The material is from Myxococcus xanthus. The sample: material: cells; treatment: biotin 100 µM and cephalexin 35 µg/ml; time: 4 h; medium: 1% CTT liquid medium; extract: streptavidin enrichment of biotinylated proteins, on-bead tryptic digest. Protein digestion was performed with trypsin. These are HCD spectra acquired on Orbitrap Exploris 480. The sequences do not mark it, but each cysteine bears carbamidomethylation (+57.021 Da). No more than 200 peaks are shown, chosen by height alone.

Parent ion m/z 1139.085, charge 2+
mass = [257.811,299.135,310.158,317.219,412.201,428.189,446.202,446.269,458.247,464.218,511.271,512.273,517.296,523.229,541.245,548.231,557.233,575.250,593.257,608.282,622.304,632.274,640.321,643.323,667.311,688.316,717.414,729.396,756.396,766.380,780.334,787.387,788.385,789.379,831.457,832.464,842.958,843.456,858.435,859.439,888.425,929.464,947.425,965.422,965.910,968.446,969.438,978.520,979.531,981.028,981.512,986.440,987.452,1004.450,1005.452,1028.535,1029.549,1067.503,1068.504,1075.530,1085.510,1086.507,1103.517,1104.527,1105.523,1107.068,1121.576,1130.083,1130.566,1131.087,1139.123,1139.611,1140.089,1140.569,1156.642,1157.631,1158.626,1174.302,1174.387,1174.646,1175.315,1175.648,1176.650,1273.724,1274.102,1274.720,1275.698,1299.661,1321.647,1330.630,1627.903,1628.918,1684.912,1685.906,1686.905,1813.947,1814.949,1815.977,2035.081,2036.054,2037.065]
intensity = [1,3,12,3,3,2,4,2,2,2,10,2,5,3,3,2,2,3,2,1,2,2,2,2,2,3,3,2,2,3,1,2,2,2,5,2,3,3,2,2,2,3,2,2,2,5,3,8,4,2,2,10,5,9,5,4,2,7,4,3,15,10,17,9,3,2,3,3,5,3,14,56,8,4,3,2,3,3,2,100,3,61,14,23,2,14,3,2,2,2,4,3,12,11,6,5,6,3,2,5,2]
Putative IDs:
1. GGTTFEGK(bio)VPVFNTVAEAVK [90%]
Mods: biotinylation on K8
Theoretical neutral mass: 2276.1511 Da
Intensity explained: 68%
Cleavages seen: 12 of 19
Neutral mass: 2276.155 Da
Stretches of unproven order: G1-T4, P10-V11, T14-V15, A18-K20
Peak annotations: y11 at 1174.65; y11+i at 1175.65; y12 at 1273.72; b9 at 1103.52; b9-H2O at 1085.51; y12+i at 1274.72; y11+2i at 1176.65; y14 at 1684.91; y14+i at 1685.91; internal GK(bio)V at 511.27; b8-H2O at 986.44; b9-H2O+i at 1086.51; b9+i at 1104.53; b8 at 1004.45; y9 at 978.52; y15+i at 1814.95; y14+2i at 1686.91; y5 at 517.30; y8 at 831.46; y15 at 1813.95; b8+i at 1005.45; precursor-NH3^2 at 1130.57; b8-H2O+i at 987.45; y13 at 1627.90; b5-H2O at 446.20; y9+i at 979.53; y13+i at 1628.92; y3 at 317.22; b6-H2O at 575.25; b9+2i at 1105.52; internal GK(bio) at 412.20; internal EGK(bio) at 541.25; b4-H2O at 299.14; y7 at 717.41; y14^2 at 842.96; y11-H2O at 1156.64; internal FEGK(bio) at 688.32; y11-NH3+i at 1158.63; precursor-H2O^2 at 1130.08; a9 at 1075.53; y14^2+i at 843.46; y11-NH3 at 1157.63; b11 at 1299.66; b6 at 593.26; y4 at 446.27; y8+i at 832.46; b5 at 464.22; y16^2 at 981.03; internal GK(bio)V+i at 512.27; b7-H2O at 632.27